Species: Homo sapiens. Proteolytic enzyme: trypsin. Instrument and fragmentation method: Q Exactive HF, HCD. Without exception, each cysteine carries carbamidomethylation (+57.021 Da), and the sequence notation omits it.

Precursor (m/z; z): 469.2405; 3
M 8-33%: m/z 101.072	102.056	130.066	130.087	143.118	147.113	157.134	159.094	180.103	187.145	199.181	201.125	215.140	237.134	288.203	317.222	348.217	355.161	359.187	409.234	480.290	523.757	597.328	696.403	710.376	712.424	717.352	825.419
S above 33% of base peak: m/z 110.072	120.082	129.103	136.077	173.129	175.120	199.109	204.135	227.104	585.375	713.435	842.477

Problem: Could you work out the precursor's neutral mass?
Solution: Neutral mass = 3 × (m/z − 1.00728) = 1404.700 Da.

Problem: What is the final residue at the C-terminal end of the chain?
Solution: Lysine, K.

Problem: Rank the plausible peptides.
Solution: LM[Oxidation]VHNWEYLGK
Match probability: 0.99

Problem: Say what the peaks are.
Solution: 147.113 [y1+], 204.135 [y2+], 317.222 [y3+], 480.290 [y4+], 523.757 [y8++], 129.103 [y1-H2O+], 130.087 [y1-NH3+], 102.056 [imm E], 110.072 [imm H], 136.077 [imm Y], 159.094 [imm W]